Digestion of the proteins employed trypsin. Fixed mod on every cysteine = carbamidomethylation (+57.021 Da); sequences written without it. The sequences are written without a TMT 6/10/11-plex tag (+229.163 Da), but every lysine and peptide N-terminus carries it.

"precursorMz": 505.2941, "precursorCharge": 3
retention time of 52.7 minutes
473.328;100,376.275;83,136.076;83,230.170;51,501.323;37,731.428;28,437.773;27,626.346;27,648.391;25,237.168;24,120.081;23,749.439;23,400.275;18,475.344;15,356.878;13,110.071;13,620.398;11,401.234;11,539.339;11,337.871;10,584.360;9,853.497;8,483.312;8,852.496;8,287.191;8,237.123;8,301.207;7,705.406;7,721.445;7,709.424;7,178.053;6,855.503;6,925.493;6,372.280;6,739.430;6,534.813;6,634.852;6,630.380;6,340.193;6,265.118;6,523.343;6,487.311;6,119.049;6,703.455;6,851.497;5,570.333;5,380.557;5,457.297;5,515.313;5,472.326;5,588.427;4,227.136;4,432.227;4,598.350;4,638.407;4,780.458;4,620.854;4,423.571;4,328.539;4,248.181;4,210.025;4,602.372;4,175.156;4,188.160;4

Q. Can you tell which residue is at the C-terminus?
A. Residue: lysine (K).

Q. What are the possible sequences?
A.
1. GLTFTYEPK (prob. 0.99)

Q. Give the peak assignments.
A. y1 (376.275); y2 (473.328); y2(2+) (237.168); y3 (602.372); b1 (287.191); b2 (400.275); b3 (501.323); b4 (648.391); b5 (749.439); y3-H2O (584.360); b3-H2O (483.312); b4-H2O (630.380); b5-H2O (731.428); a2 (372.280); a4 (620.398); a5 (721.445); internal-TY-CO (237.123); internal-TY (265.118); immonium F (120.081); immonium Y (136.076); tag ion (230.170)

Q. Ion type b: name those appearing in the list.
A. b1, b2, b3, b4 and b5.

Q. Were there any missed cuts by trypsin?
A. Missed sites: 0.

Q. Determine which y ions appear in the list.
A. y1, y2 and y3.